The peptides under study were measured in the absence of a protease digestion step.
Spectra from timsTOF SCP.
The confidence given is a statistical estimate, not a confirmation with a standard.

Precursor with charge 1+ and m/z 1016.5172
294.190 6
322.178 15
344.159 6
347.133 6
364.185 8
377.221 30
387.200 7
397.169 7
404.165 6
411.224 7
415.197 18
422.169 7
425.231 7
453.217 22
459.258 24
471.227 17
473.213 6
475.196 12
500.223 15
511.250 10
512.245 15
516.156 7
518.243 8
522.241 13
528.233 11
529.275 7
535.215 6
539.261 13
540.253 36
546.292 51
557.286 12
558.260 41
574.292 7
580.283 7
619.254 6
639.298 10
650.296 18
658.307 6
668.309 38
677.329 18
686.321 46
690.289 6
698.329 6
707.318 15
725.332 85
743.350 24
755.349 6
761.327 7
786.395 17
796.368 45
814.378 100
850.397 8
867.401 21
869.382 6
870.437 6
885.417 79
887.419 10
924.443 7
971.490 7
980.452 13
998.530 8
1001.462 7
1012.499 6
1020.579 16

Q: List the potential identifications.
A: EPIMSQGAAL (prob. 0.99)

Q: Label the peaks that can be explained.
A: 459.26 is y5, 546.29 is y6, 677.33 is y7, 471.23 is b4, 558.26 is b5, 686.32 is b6, 743.35 is b7, 814.38 is b8, 885.42 is b9, 870.44 is y9-NH3, 540.25 is b5-H2O, 668.31 is b6-H2O, 725.33 is b7-H2O, 796.37 is b8-H2O, 867.40 is b9-H2O, 786.40 is a8, 344.16 is int SQGA, 404.17 is int MSQG, 557.29 is int PIMSQ

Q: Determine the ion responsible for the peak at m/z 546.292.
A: The m/z 546.292 peak is y6, meaning the last 6 residues (SQGAAL), charge 1+.

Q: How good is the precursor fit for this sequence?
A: The m/z should be 1016.5081 in theory, so the error is +8.9 ppm.

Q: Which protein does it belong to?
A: Protein O-GlcNAcase (OGA, O60502), residues 435 to 444.

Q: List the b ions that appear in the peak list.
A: b4, b5, b6, b7, b8 and b9.